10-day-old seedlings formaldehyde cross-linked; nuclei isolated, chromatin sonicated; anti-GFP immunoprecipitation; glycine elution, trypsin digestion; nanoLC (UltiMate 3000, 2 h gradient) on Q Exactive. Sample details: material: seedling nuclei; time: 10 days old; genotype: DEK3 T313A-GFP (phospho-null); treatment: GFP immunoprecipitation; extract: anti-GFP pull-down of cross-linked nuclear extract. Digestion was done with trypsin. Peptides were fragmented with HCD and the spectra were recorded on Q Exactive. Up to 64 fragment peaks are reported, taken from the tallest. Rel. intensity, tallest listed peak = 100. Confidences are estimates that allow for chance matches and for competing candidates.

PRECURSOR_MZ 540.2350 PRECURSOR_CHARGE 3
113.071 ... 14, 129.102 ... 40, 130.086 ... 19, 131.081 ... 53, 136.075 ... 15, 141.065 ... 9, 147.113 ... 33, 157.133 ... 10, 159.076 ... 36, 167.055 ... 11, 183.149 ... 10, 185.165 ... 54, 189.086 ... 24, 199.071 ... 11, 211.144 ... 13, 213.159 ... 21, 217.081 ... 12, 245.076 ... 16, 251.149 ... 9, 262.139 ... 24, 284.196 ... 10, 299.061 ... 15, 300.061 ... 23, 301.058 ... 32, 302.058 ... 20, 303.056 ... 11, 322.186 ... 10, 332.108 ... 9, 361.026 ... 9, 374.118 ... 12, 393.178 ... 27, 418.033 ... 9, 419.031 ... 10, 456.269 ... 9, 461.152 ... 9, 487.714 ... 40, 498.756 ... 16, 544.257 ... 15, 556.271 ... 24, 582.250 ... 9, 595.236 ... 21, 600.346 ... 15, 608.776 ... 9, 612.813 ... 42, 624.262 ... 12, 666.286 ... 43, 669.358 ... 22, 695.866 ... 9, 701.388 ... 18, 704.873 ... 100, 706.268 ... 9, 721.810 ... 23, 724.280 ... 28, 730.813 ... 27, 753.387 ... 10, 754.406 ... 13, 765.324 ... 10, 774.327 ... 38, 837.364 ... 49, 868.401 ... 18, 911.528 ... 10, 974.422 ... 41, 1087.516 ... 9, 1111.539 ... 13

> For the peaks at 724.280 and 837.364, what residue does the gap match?
A difference of 113.084 is observed; it matches leucine or isoleucine (L/I), residue mass 113.084.

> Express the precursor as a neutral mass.
The expression (m/z − 1.00728) × 3 evaluates to 1617.683 Da.

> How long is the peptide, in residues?
A total of 14 residues.

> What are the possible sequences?
1. ASEDELHLESDMDK (prob. 0.99)

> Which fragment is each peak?
147.113 [y1], 262.139 [y2], 393.178 [y3], 595.236 [y5], 724.280 [y6], 837.364 [y7], 974.422 [y8], 487.714 [y8++], 544.257 [y9++], 608.776 [y10++], 666.286 [y11++], 730.813 [y12++], 774.327 [y13++], 159.076 [b2], 129.102 [y1-H2O], 130.086 [y1-NH3], 706.268 [y6-H2O], 721.810 [y12-H2O++], 765.324 [y13-H2O++], 141.065 [b2-H2O], 131.081 [a2], 189.086 [internal SE-CO], 199.071 [internal SE-H2O], 217.081 [internal SE], 245.076 [internal ED], 251.149 [internal LH], 332.108 [internal SED], 374.118 [internal EDE], 461.152 [internal SEDE]

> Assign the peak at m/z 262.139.
The ion y2 gives the peak at m/z 262.139; it corresponds to the last 2 residues (DK), charge 1+.